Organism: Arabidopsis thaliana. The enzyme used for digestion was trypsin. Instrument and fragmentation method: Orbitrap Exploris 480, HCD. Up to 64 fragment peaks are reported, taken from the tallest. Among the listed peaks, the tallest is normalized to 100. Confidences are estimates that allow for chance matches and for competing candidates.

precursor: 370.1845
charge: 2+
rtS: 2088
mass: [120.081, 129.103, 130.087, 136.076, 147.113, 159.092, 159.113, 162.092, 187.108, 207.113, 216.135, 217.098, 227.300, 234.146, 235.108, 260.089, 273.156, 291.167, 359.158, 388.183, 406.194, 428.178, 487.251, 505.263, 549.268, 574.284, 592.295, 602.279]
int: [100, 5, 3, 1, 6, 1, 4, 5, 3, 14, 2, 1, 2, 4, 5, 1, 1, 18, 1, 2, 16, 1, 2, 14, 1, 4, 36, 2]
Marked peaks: 147.113 (y(1)); 234.146 (y(2)); 291.167 (y(3)); 406.194 (y(4)); 505.263 (y(5)); 592.295 (y(6)); 235.108 (b(2)); 129.103 (y(1)-18); 130.087 (y(1)-17); 216.135 (y(2)-18); 273.156 (y(3)-18); 388.183 (y(4)-18); 487.251 (y(5)-18); 574.284 (y(6)-18); 217.098 (b(2)-18); 207.113 (a(2)); 159.113 (internal-SV-28); 187.108 (internal-SV); 260.089 (internal-DGS); 359.158 (internal-SVDG); 120.081 (imm(F))
Peptide call: FSVDGSK
Posterior probability: 0.99
Modified residues: none; Chemical formula: C32H50N8O12; Matched intensity: 94%; Bond coverage: 6 of 6; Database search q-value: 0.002; Residues the ladder does not order: none